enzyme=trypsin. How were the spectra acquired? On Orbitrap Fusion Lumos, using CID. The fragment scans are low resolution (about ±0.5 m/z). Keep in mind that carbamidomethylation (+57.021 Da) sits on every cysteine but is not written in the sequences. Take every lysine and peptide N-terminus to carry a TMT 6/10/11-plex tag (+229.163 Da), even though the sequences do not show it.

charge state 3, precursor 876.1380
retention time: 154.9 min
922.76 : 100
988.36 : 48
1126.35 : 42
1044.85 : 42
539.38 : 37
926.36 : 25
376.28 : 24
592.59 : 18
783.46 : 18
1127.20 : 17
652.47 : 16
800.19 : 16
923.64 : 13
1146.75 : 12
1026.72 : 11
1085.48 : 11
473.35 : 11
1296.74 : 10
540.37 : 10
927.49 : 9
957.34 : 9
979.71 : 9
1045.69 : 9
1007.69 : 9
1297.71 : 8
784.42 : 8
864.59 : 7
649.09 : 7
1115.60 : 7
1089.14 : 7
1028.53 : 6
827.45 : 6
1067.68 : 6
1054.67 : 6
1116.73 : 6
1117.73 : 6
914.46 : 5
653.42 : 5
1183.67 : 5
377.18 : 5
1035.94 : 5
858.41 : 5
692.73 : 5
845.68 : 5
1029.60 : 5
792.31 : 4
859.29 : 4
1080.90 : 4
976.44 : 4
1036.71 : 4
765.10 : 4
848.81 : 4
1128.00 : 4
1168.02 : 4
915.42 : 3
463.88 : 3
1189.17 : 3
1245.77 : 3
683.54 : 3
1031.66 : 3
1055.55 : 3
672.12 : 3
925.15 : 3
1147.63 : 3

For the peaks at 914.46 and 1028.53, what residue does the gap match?
With a residue mass of 114.04, asparagine (N) matches the gap of 114.07.

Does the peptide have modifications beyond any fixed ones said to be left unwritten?
No modifications to list.

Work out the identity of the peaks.
376.28: y1, 539.38: y2, 652.47: y3, 783.46: y4, 914.46: y5, 1028.53: y6, 1115.60: y7, 957.34: y14^2, 827.45: b5, 1054.67: b7, 1183.67: b8, 592.59: b8^2, 1296.74: b9, 800.19: b12^2, 922.76: b14^2, 988.36: b15^2, 1044.85: b16^2, 1126.35: b17^2, 377.18: y1 iso1, 540.37: y2 iso1, 653.42: y3 iso1, 784.42: y4 iso1, 915.42: y5 iso1, 1029.60: y6 iso1, 1055.55: b7 iso1, 1116.73: y7 iso1, 1297.71: b9 iso1

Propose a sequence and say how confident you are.
- QLENLVQELSQSNMMLYK | 99%

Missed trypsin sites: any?
No, none.